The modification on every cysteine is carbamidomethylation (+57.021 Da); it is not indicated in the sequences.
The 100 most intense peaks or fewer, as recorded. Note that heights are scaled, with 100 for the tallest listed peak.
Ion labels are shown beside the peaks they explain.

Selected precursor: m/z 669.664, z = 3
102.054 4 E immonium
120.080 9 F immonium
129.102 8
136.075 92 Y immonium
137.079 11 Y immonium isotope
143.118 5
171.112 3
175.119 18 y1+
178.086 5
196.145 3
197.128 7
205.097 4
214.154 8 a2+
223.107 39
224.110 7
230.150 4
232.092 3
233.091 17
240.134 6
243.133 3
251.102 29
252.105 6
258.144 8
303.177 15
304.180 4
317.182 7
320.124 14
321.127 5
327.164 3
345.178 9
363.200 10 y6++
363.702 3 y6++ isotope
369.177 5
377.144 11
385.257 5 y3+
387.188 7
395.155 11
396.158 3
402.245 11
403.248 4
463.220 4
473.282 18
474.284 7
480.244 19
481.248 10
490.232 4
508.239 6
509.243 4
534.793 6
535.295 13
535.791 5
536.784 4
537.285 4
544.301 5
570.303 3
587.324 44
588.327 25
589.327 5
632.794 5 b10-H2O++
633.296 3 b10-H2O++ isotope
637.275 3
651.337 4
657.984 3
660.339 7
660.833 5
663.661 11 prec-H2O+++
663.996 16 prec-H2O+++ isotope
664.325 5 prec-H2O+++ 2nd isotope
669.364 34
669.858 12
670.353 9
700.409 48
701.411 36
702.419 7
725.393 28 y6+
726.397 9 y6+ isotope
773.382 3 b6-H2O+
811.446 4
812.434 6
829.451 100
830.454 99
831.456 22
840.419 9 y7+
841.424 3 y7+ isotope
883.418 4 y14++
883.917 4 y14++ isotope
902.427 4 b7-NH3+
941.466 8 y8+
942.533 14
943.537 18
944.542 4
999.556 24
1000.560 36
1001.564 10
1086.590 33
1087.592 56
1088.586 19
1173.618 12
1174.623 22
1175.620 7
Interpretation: QIEYKEQFTDPNEPIR (confidence 99%)
Formula: C89H135N23O30; Explained intensity: 20%; Precursor neutral mass: 2005.970 Da; Order taken from the database: Q1-I2, E3-F8, P11-E13, P14-I15
Likely also present: YSSGIELNAVQR (2+, m/z 668.85): b2+ 251.102, y2+ 303.177, b4+ 395.155, y3+ 402.245, y4+ 473.282, b5+ 508.239, y5+ 587.324, y6+ 700.409, y7+ 829.451, y8+ 942.533, y9+ 999.556, y10+ 1086.590, y11+ 1173.618

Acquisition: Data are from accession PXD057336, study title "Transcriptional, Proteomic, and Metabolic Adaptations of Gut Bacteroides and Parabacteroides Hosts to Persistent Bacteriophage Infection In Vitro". The proteins were cleaved with trypsin. Mass spectrometer Orbitrap Exploris 480, fragmentation HCD.